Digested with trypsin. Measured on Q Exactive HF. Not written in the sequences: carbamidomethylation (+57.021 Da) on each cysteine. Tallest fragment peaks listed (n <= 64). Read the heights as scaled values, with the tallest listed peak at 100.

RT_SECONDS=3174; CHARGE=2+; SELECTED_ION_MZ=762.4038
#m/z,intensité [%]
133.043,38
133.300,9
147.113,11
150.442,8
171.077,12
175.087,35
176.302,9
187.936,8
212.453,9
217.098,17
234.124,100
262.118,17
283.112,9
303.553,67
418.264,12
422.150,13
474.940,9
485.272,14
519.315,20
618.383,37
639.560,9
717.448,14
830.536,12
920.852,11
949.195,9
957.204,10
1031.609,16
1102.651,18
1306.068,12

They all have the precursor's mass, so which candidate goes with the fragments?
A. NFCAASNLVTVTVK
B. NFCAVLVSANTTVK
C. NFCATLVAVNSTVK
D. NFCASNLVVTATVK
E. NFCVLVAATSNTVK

D
b and y ions with a match: 5 for A, 5 for B, 5 for C, 10 for D and 4 for E.

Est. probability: 99%
Peaks accounted for:
133.043,imm C(cam)
147.113,y1
234.124,a2
262.118,b2
418.264,y4
422.150,b3
519.315,y5
618.383,y6
717.448,y7
830.536,y8
1031.609,y10
1102.651,y11